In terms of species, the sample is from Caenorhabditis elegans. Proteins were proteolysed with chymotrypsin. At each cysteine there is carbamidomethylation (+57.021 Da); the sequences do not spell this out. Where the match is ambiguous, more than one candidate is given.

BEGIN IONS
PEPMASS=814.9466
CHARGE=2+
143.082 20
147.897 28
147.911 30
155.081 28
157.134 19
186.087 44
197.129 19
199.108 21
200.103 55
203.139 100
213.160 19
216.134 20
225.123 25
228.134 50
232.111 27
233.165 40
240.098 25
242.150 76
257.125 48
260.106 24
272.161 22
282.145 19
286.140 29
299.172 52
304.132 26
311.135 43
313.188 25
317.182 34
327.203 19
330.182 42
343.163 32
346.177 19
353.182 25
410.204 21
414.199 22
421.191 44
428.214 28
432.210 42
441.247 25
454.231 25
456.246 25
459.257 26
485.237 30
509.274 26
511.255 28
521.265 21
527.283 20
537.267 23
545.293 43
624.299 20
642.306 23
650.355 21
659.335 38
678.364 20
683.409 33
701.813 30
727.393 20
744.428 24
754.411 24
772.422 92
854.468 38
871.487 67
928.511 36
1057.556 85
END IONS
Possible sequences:
1) TSKDLNLVGELQGAAL - almost certain, 99%
PTMs: none; Monoisotopic mass: 1627.8781 Da; Mass error: +0.3 ppm; Bond coverage: 11 of 15; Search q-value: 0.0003; Protein match: C-type LECtin (clec-63, O45444); Residues: 232-247; Neutral mass: 1627.879 Da; Stretches of unproven order: T1-K3, Q12-G13, A15-L16
What each peak is:
- 203.139: y2
- 772.422: b7
- 1057.556: b10
- 871.487: b8
- 200.103: internal GAA
- 299.172: b3-18
- 257.125: internal QGA
- 545.293: b5
- 432.210: b4
- 659.335: b6
- 854.468: b8-17
- 928.511: b9
- 317.182: b3
- 343.163: internal DLN
- 286.140: internal VGE
- 428.214: internal GELQ
- 459.257: y5
- 456.246: b9-17(2+)
- 313.188: y4-18
- 744.428: a7
- 754.411: b7-18
- 642.306: b6-17
- 414.199: b4-18
- 527.283: b5-18
- 678.364: b13(2+)
- 327.203: internal NLV